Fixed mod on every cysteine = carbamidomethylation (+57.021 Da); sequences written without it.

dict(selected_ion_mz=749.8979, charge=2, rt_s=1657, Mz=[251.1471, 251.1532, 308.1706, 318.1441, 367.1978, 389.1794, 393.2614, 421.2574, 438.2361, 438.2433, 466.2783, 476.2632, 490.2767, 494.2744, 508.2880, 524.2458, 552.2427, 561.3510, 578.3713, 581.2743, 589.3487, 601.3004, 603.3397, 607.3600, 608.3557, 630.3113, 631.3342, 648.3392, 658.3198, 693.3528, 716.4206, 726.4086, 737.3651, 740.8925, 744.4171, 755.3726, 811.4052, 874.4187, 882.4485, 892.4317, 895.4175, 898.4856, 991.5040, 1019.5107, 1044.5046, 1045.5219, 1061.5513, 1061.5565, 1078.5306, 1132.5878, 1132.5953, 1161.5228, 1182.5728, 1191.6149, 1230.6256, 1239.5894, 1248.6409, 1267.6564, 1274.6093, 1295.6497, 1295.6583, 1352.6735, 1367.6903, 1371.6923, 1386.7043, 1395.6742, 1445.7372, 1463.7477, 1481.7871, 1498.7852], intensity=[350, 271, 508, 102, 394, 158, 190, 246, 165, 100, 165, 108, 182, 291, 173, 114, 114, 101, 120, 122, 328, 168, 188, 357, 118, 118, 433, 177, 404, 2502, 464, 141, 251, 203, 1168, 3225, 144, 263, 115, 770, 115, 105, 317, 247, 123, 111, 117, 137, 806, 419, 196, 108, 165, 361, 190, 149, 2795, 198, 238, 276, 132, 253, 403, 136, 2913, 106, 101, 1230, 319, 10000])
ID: IHGLSVHPGYAYGK - very strong, 99%
Mods: none
Share of listed intensity explained: 75%
Backbone bonds with an ion: 13 of 13
Source protein: Peptidase T (pepT, A0A3M7TBY1)
Neutral mass: 1497.781 Da
Residues the ladder does not order: none
Ion assignments: [(251.1532, "b2"), (308.1706, "b3"), (318.1441, "PGY internal"), (367.1978, "y3"), (389.1794, "PGYA internal"), (393.2614, "a4"), (421.2574, "b4"), (438.2361, "y4"), (490.2767, "b5-H2O"), (508.2880, "b5"), (552.2427, "PGYAY internal"), (589.3487, "b6-H2O"), (601.3004, "y5"), (607.3600, "b6"), (648.3392, "b12 2+"), (658.3198, "y6"), (693.3528, "y13 2+"), (716.4206, "a7"), (726.4086, "b7-H2O"), (740.8925, "parent-H2O 2+"), (744.4171, "b7"), (755.3726, "y7"), (892.4317, "y8"), (898.4856, "b9"), (991.5040, "y9"), (1061.5513, "b10"), (1078.5306, "y10"), (1132.5878, "b11"), (1191.6149, "y11"), (1230.6256, "y12-H2O"), (1248.6409, "y12"), (1267.6564, "a12"), (1295.6497, "b12"), (1352.6735, "b13"), (1367.6903, "y13-H2O"), (1498.7852, "parent")]

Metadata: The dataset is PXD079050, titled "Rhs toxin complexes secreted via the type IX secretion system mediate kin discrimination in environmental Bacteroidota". Species of origin: Chryseobacterium nematophagum. Conditions of this sample: material: culture supernatant (secreted proteins); time: overnight culture; extract: TCA precipitation. Enzymatic digestion was performed using trypsin. The instrument in this experiment was timsTOF HT.